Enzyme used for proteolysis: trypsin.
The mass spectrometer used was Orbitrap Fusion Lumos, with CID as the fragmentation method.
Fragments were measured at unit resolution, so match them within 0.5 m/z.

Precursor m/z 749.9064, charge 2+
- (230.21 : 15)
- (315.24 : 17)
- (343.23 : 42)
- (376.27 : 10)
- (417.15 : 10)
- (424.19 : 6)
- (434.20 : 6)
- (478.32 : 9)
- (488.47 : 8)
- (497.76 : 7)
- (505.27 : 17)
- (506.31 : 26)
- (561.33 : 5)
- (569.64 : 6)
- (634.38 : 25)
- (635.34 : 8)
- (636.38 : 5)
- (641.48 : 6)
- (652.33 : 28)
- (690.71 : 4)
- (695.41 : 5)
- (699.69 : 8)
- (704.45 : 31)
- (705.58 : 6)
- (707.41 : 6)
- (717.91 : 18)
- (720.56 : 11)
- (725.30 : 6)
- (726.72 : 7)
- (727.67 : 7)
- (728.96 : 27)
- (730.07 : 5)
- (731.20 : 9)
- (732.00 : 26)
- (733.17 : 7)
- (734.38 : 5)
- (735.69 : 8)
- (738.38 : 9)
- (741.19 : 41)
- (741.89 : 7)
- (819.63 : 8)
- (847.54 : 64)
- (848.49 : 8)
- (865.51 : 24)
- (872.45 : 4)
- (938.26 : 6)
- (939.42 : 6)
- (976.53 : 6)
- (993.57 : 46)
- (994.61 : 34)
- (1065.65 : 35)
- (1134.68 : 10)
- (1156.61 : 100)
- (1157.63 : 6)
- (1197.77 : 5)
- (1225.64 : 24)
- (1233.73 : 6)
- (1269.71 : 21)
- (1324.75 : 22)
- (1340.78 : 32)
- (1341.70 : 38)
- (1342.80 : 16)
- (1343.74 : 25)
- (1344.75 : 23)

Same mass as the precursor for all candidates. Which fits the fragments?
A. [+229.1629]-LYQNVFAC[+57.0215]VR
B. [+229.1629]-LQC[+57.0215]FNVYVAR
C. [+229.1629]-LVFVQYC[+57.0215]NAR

Which one? A, [+229.1629]-LYQNVFAC[+57.0215]VR. Matched ions (b and y): 14 for A, 3 for B and 3 for C.

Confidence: secure, 99%
Interpreted peaks: y3 (434.20); y4 (505.27); y5 (652.33); y6²⁺ (376.27); y7 (865.51); y8 (993.57); y9 (1156.61); b1 (343.23); b2 (506.31); b3 (634.38); b5 (847.54); b7 (1065.65); b8 (1225.64); b9 (1324.75); y3-NH3 (417.15); a1 (315.24); a2 (478.32); a4 (720.56); a5 (819.63); a8 (1197.77); parent-H2O²⁺ (741.19); y9+i (1157.63)